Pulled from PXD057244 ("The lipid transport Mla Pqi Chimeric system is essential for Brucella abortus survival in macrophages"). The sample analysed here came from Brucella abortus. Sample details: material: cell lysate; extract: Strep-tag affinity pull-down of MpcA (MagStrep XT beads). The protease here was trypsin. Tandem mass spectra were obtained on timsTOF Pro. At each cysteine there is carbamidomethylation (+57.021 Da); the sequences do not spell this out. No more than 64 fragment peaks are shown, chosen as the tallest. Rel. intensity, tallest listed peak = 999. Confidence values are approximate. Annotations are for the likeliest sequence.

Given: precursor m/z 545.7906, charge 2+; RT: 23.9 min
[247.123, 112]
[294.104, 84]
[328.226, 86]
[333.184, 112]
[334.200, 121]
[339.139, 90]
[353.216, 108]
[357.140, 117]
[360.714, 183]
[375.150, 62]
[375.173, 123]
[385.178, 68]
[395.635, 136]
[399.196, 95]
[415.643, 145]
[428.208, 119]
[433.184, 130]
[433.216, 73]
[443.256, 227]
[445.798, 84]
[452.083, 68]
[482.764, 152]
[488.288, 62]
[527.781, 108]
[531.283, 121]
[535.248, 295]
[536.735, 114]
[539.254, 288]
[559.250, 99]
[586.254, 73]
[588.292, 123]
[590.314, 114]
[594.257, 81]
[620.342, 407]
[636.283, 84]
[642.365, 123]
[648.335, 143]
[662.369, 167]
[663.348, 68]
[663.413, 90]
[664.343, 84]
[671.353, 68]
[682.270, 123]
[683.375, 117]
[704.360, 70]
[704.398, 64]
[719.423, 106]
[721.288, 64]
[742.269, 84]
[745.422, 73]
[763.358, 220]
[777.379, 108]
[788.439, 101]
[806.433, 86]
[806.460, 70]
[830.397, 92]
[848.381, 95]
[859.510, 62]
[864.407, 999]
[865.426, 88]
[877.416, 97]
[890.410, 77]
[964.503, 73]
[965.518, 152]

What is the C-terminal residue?
Arginine [R].

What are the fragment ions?
333.18: y3 +ASR | 535.25: y5 +SD | 648.34: y6 +I | 763.36: y7 +D | 864.41: y8 +T | 328.23: b3 +LIT | 443.26: b4 +D

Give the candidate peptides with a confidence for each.
LITDISDASR
Confidence: confident
Competing matches: nothing close